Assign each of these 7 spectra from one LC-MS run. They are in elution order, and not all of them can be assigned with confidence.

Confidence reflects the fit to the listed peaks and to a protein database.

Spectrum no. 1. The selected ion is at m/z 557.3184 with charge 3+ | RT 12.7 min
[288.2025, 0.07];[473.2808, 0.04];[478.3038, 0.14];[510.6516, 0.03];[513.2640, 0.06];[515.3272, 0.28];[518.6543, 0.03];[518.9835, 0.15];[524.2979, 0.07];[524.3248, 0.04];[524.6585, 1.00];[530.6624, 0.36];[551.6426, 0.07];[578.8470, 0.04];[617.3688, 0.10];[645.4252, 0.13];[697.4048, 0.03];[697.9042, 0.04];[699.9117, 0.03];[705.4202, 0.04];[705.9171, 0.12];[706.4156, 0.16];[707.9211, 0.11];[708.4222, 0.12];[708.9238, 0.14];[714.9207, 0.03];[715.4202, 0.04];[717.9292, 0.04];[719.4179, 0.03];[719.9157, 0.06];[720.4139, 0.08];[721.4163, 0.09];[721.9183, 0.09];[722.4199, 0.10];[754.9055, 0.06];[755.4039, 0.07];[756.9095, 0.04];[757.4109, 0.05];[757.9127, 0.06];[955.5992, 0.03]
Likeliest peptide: [TMTpro]-SRS[Phospho]PGRPPK[TMTpro]
How sure: medium
Alternatives: [TMTpro]-S[Phospho]RSPGRPPK[TMTpro] [very low]
The doubt is over which residue is modified.
Measured neutral mass: 1668.933 Da
Fragment matches for the leading candidate:
[288.2025, 0.07] [none];[473.2808, 0.04] [none];[478.3038, 0.14] [y6^2+];[510.6516, 0.03] [none];[513.2640, 0.06] [b6^2+];[515.3272, 0.28] [none];[518.6543, 0.03] [none];[518.9835, 0.15] [none];[524.2979, 0.07] [none];[524.3248, 0.04] [none];[524.6585, 1.00] [parent-H3PO4^3+];[530.6624, 0.36] [none];[551.6426, 0.07] [parent-NH3^3+];[578.8470, 0.04] [none];[617.3688, 0.10] [b3-H3PO4];[645.4252, 0.13] [y3];[697.4048, 0.03] [none];[697.9042, 0.04] [none];[699.9117, 0.03] [none];[705.4202, 0.04] [none];[705.9171, 0.12] [none];[706.4156, 0.16] [none];[707.9211, 0.11] [none];[708.4222, 0.12] [none];[708.9238, 0.14] [none];[714.9207, 0.03] [none];[715.4202, 0.04] [none];[717.9292, 0.04] [none];[719.4179, 0.03] [none];[719.9157, 0.06] [none];[720.4139, 0.08] [none];[721.4163, 0.09] [none];[721.9183, 0.09] [none];[722.4199, 0.10] [none];[754.9055, 0.06] [none];[755.4039, 0.07] [none];[756.9095, 0.04] [none];[757.4109, 0.05] [none];[757.9127, 0.06] [none];[955.5992, 0.03] [y6]

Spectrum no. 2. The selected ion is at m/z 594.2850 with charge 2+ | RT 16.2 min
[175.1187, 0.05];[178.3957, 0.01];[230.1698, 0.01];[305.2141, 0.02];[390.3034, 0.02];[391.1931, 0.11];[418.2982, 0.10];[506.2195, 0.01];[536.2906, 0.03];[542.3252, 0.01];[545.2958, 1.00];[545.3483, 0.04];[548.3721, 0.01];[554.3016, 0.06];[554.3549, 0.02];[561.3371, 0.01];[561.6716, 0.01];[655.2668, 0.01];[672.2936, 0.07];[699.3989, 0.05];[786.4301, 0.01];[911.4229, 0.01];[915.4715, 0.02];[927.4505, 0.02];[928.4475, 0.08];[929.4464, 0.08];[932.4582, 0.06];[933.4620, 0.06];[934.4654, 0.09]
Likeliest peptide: [TMTpro]-LPS[Phospho]DSER
How sure: high
Alternatives: n/a
Share of listed intensity explained: 70% | Measured neutral mass: 1186.555 Da
Fragment matches:
[175.1187, 0.05] [y1];[178.3957, 0.01] [none];[230.1698, 0.01] [none];[305.2141, 0.02] [cleaved tag];[390.3034, 0.02] [a1];[391.1931, 0.11] [y3];[418.2982, 0.10] [b1];[506.2195, 0.01] [y4];[536.2906, 0.03] [none];[542.3252, 0.01] [none];[545.2958, 1.00] [parent-H3PO4^2+];[545.3483, 0.04] [none];[548.3721, 0.01] [none];[554.3016, 0.06] [none];[554.3549, 0.02] [none];[561.3371, 0.01] [none];[561.6716, 0.01] [none];[655.2668, 0.01] [none];[672.2936, 0.07] [y6-H3PO4];[699.3989, 0.05] [b4-H3PO4];[786.4301, 0.01] [b5-H3PO4];[911.4229, 0.01] [none];[915.4715, 0.02] [b6-H3PO4];[927.4505, 0.02] [none];[928.4475, 0.08] [none];[929.4464, 0.08] [none];[932.4582, 0.06] [none];[933.4620, 0.06] [none];[934.4654, 0.09] [none]

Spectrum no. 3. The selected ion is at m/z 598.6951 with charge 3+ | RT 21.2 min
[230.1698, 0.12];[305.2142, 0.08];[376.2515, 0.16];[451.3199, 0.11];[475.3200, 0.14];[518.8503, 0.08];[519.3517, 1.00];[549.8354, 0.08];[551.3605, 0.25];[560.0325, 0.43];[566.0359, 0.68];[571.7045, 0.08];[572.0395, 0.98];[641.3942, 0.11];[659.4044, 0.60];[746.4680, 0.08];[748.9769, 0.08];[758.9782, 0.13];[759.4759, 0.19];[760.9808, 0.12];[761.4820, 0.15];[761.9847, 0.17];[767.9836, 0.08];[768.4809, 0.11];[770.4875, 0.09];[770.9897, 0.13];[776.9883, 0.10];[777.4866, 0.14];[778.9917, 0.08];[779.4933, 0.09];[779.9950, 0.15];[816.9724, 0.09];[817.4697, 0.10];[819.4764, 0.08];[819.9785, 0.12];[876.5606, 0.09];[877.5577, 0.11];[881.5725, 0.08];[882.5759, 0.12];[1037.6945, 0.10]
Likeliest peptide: [TMTpro]-AVTT[Phospho]PGK[TMTpro]K[TMTpro]
How sure: medium
Alternatives: [TMTpro]-AVT[Phospho]TPGK[TMTpro]K[TMTpro] [very low]
The doubt is over which residue is modified.
Measured neutral mass: 1793.063 Da
Fragment matches for the leading candidate:
[230.1698, 0.12] [none];[305.2142, 0.08] [cleaved tag];[376.2515, 0.16] [b1];[451.3199, 0.11] [y1];[475.3200, 0.14] [b2];[518.8503, 0.08] [none];[519.3517, 1.00] [y4^2+];[549.8354, 0.08] [none];[551.3605, 0.25] [none];[560.0325, 0.43] [none];[566.0359, 0.68] [parent-H3PO4^3+];[571.7045, 0.08] [none];[572.0395, 0.98] [none];[641.3942, 0.11] [none];[659.4044, 0.60] [b4-H3PO4];[746.4680, 0.08] [none];[748.9769, 0.08] [none];[758.9782, 0.13] [none];[759.4759, 0.19] [none];[760.9808, 0.12] [none];[761.4820, 0.15] [none];[761.9847, 0.17] [none];[767.9836, 0.08] [none];[768.4809, 0.11] [none];[770.4875, 0.09] [none];[770.9897, 0.13] [none];[776.9883, 0.10] [none];[777.4866, 0.14] [none];[778.9917, 0.08] [none];[779.4933, 0.09] [none];[779.9950, 0.15] [none];[816.9724, 0.09] [none];[817.4697, 0.10] [none];[819.4764, 0.08] [none];[819.9785, 0.12] [none];[876.5606, 0.09] [none];[877.5577, 0.11] [none];[881.5725, 0.08] [none];[882.5759, 0.12] [none];[1037.6945, 0.10] [y4]

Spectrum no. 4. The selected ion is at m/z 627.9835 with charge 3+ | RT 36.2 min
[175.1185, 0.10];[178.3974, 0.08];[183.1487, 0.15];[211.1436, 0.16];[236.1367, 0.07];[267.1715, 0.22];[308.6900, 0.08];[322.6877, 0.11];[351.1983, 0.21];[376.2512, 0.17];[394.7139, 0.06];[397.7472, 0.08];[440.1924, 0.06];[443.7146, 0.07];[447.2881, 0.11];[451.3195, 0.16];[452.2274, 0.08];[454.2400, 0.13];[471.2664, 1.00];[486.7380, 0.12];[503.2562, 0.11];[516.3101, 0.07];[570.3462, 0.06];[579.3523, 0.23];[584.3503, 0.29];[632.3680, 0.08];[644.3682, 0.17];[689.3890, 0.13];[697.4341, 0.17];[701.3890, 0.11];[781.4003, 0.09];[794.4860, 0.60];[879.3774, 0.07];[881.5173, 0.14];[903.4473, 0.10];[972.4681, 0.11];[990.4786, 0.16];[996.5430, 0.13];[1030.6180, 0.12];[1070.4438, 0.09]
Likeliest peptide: [TMTpro]-AAS[Phospho]QGSDSPLLPAQR
How sure: high
Alternatives: n/a
Share of listed intensity explained: 64% | Measured neutral mass: 1880.929 Da
Fragment matches:
[175.1185, 0.10] [y1];[178.3974, 0.08] [none];[183.1487, 0.15] [int PL-CO];[211.1436, 0.16] [int PL];[236.1367, 0.07] [y4^2+];[267.1715, 0.22] [none];[308.6900, 0.08] [none];[322.6877, 0.11] [none];[351.1983, 0.21] [none];[376.2512, 0.17] [b1];[394.7139, 0.06] [none];[397.7472, 0.08] [y7^2+];[440.1924, 0.06] [none];[443.7146, 0.07] [none];[447.2881, 0.11] [b2];[451.3195, 0.16] [none];[452.2274, 0.08] [none];[454.2400, 0.13] [y4-NH3];[471.2664, 1.00] [y4];[486.7380, 0.12] [none];[503.2562, 0.11] [none];[516.3101, 0.07] [b3-H3PO4];[570.3462, 0.06] [none];[579.3523, 0.23] [none];[584.3503, 0.29] [y5];[632.3680, 0.08] [none];[644.3682, 0.17] [b4-H3PO4];[689.3890, 0.13] [none];[697.4341, 0.17] [y6];[701.3890, 0.11] [b5-H3PO4];[781.4003, 0.09] [none];[794.4860, 0.60] [y7];[879.3774, 0.07] [none];[881.5173, 0.14] [y8];[903.4473, 0.10] [b7-H3PO4];[972.4681, 0.11] [none];[990.4786, 0.16] [b8-H3PO4];[996.5430, 0.13] [y9];[1030.6180, 0.12] [none];[1070.4438, 0.09] [b8-H2O]

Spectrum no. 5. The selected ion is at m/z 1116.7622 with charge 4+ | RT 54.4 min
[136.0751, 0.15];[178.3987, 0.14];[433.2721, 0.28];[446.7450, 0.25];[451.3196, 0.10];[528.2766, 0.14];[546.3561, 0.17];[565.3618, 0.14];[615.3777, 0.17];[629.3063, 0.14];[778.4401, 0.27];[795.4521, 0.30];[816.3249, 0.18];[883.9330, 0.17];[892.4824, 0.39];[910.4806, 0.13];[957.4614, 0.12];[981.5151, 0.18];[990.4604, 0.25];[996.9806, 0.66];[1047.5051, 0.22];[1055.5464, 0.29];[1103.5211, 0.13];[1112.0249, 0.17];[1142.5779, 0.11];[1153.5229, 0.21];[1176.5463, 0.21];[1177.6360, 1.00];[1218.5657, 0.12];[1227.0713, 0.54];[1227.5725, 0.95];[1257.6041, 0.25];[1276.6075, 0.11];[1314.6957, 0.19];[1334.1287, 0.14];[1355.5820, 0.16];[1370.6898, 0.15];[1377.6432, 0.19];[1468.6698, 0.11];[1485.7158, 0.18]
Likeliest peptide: [TMTpro]-QIS[Phospho]YNYSDLDQSNVTEETPEGEEHHPVADTENK[TMTpro]
How sure: high
Alternatives: n/a
Share of listed intensity explained: 87% | Measured neutral mass: 4463.020 Da
Fragment matches:
[136.0751, 0.15] [imm(Y)];[178.3987, 0.14] [none];[433.2721, 0.28] [b1];[446.7450, 0.25] [none];[451.3196, 0.10] [y1];[528.2766, 0.14] [none];[546.3561, 0.17] [b2];[565.3618, 0.14] [y2];[615.3777, 0.17] [b3-H3PO4];[629.3063, 0.14] [none];[778.4401, 0.27] [b4-H3PO4];[795.4521, 0.30] [y4];[816.3249, 0.18] [none];[883.9330, 0.17] [y13^2+];[892.4824, 0.39] [b5-H3PO4];[910.4806, 0.13] [y5];[957.4614, 0.12] [none];[981.5151, 0.18] [y6];[990.4604, 0.25] [b5];[996.9806, 0.66] [y15^2+];[1047.5051, 0.22] [y16^2+];[1055.5464, 0.29] [b6-H3PO4];[1103.5211, 0.13] [y17-NH3^2+];[1112.0249, 0.17] [y17^2+];[1142.5779, 0.11] [b7-H3PO4];[1153.5229, 0.21] [b6];[1176.5463, 0.21] [y18^2+];[1177.6360, 1.00] [y8];[1218.5657, 0.12] [y19-NH3^2+];[1227.0713, 0.54] [y19^2+];[1227.5725, 0.95] [y19^2+ isotope];[1257.6041, 0.25] [b8-H3PO4];[1276.6075, 0.11] [y20^2+];[1314.6957, 0.19] [y9];[1334.1287, 0.14] [none];[1355.5820, 0.16] [b8];[1370.6898, 0.15] [b9-H3PO4];[1377.6432, 0.19] [none];[1468.6698, 0.11] [b9];[1485.7158, 0.18] [b10-H3PO4]

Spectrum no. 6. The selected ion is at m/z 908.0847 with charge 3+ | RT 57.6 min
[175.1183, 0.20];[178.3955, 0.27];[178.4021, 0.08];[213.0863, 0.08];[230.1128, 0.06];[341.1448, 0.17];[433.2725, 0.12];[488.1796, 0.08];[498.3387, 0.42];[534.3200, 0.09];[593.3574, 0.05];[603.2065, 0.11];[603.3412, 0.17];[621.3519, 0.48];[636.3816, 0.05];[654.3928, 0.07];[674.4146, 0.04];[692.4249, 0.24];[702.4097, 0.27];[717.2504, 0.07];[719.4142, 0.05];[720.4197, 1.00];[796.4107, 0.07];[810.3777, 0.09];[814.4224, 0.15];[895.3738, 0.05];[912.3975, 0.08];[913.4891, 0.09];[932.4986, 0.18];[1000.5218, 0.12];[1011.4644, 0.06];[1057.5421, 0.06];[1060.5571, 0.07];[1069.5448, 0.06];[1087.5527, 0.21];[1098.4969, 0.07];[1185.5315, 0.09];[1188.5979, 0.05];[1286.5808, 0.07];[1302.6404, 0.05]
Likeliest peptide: [TMTpro]-QTSVPDQM[Oxidation]DNTSSVC[Carbamidomethyl]SS[Phospho]PLIR
How sure: fairly high
Alternatives: [TMTpro]-QTSVPDQM[Oxidation]DNTSSVC[Carbamidomethyl]S[Phospho]SPLIR [very low]
The doubt is over which residue is modified.
Share of listed intensity explained: 86% | Measured neutral mass: 2721.232 Da
Fragment matches for the leading candidate:
[175.1183, 0.20] [y1];[178.3955, 0.27] [none];[178.4021, 0.08] [none];[213.0863, 0.08] [int PD];[230.1128, 0.06] [none];[341.1448, 0.17] [int PDQ];[433.2725, 0.12] [b1];[488.1796, 0.08] [int PDQM[Oxidation]];[498.3387, 0.42] [y4];[534.3200, 0.09] [b2];[593.3574, 0.05] [a3];[603.2065, 0.11] [int PDQM[Oxidation]D];[603.3412, 0.17] [b3-H2O];[621.3519, 0.48] [b3];[636.3816, 0.05] [none];[654.3928, 0.07] [y6-H3PO4];[674.4146, 0.04] [none];[692.4249, 0.24] [a4];[702.4097, 0.27] [b4-H2O];[717.2504, 0.07] [int PDQM[Oxidation]DN];[719.4142, 0.05] [none];[720.4197, 1.00] [b4];[796.4107, 0.07] [none];[810.3777, 0.09] [none];[814.4224, 0.15] [y7-H3PO4];[895.3738, 0.05] [y7-NH3];[912.3975, 0.08] [y7];[913.4891, 0.09] [y8-H3PO4];[932.4986, 0.18] [b6];[1000.5218, 0.12] [y9-H3PO4];[1011.4644, 0.06] [y8];[1057.5421, 0.06] [none];[1060.5571, 0.07] [b7];[1069.5448, 0.06] [none];[1087.5527, 0.21] [y10-H3PO4];[1098.4969, 0.07] [y9];[1185.5315, 0.09] [y10];[1188.5979, 0.05] [y11-H3PO4];[1286.5808, 0.07] [y11];[1302.6404, 0.05] [y12-H3PO4]

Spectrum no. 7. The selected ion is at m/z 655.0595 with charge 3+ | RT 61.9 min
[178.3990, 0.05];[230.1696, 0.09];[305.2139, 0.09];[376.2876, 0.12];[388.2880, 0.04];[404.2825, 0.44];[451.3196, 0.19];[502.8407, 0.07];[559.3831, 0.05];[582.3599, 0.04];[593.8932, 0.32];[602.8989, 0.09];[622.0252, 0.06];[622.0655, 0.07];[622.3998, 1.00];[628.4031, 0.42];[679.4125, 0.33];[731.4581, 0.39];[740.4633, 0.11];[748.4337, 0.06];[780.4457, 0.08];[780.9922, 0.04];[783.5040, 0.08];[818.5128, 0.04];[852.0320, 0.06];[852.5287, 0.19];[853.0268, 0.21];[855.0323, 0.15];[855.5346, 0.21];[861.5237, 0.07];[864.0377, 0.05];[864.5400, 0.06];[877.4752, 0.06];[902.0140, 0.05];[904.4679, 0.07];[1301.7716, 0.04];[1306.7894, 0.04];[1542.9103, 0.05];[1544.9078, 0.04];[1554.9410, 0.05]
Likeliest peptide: [TMTpro]-VPAK[TMTpro]LS[Phospho]PMK[TMTpro]
How sure: high
Alternatives: n/a
Share of listed intensity explained: 57% | Measured neutral mass: 1962.157 Da
Fragment matches:
[178.3990, 0.05] [none];[230.1696, 0.09] [none];[305.2139, 0.09] [cleaved tag];[376.2876, 0.12] [a1];[388.2880, 0.04] [none];[404.2825, 0.44] [b1];[451.3196, 0.19] [y1];[502.8407, 0.07] [b4^2+];[559.3831, 0.05] [b5^2+];[582.3599, 0.04] [y2];[593.8932, 0.32] [b6-H3PO4^2+];[602.8989, 0.09] [none];[622.0252, 0.06] [none];[622.0655, 0.07] [none];[622.3998, 1.00] [parent-H3PO4^3+];[628.4031, 0.42] [none];[679.4125, 0.33] [y3];[731.4581, 0.39] [y8-H3PO4^2+];[740.4633, 0.11] [none];[748.4337, 0.06] [y4-H3PO4];[780.4457, 0.08] [y8^2+];[780.9922, 0.04] [none];[783.5040, 0.08] [none];[818.5128, 0.04] [none];[852.0320, 0.06] [none];[852.5287, 0.19] [none];[853.0268, 0.21] [none];[855.0323, 0.15] [none];[855.5346, 0.21] [none];[861.5237, 0.07] [y5-H3PO4];[864.0377, 0.05] [none];[864.5400, 0.06] [none];[877.4752, 0.06] [none];[902.0140, 0.05] [none];[904.4679, 0.07] [none];[1301.7716, 0.04] [none];[1306.7894, 0.04] [none];[1542.9103, 0.05] [none];[1544.9078, 0.04] [none];[1554.9410, 0.05] [none]

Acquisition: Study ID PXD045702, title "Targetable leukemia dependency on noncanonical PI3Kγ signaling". Sample organism: Homo sapiens. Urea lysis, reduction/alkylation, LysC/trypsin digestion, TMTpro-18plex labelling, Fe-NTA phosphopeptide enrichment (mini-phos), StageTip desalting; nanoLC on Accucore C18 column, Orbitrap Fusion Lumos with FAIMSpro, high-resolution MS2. Sample details: extract: phosphopeptide enrichment (Fe-NTA). The enzyme used for digestion was trypsin. Measured on Orbitrap Fusion Lumos (HCD).